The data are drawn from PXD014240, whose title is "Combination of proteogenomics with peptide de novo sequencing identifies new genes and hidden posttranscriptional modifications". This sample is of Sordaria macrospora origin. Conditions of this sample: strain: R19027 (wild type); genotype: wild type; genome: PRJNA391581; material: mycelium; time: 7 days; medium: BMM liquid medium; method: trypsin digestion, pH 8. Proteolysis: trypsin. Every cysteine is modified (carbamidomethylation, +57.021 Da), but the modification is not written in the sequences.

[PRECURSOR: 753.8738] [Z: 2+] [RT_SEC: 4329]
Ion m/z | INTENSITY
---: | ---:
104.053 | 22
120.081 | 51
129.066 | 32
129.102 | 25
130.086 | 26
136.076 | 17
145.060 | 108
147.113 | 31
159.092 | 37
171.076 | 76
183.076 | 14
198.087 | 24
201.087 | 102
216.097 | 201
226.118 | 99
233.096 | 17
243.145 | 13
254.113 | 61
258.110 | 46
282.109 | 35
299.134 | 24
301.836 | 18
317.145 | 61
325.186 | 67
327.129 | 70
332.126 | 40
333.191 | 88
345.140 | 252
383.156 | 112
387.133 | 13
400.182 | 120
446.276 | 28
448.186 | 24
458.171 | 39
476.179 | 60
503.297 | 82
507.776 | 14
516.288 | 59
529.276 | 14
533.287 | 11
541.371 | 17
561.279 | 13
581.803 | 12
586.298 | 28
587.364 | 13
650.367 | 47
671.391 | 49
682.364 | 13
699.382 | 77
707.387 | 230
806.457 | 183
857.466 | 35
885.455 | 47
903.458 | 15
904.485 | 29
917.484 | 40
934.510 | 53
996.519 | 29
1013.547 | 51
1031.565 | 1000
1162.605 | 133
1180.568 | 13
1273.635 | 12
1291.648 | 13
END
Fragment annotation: 147.11: y1+, 333.19: y2+, 446.28: y3+, 503.30: y4+, 650.37: y5+, 707.39: y6+, 806.46: y7+, 934.51: y8+, 1031.57: y9+, 516.29: y9++, 1162.61: y10+, 581.80: y10++, 1291.65: y11+, 145.06: b2+, 216.10: b3+, 345.14: b4+, 476.18: b5+, 129.10: y1-H2O+, 130.09: y1-NH3+, 917.48: y8-NH3+, 507.78: y9-NH3++, 1273.64: y11-H2O+, 198.09: b3-H2O+, 327.13: b4-H2O+, 458.17: b5-H2O+, 317.15: a4+, 448.19: a5+, 129.07: internal GA, 183.08: internal AE-H2O, 201.09: internal AE, 226.12: internal PQ, 258.11: internal GAE, 325.19: internal PQV, 332.13: internal AEM, 529.28: internal PQVGF, 586.30: internal PQVGFG, 104.05: immonium M, 120.08: immonium F, 159.09: immonium W
Possible peptides:
#1 SGAEMPQVGFGLWK (prob. 99%)
Molecular formula: C69H103N17O19S; Mass error: -0.4 ppm; Backbone bonds with an ion: 12 of 13; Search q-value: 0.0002; From protein: NADP-dependent oxidoreductase domain-containing protein (SMACR_04649, A0A8S8ZGR5); Specificity: one end was not made by the enzyme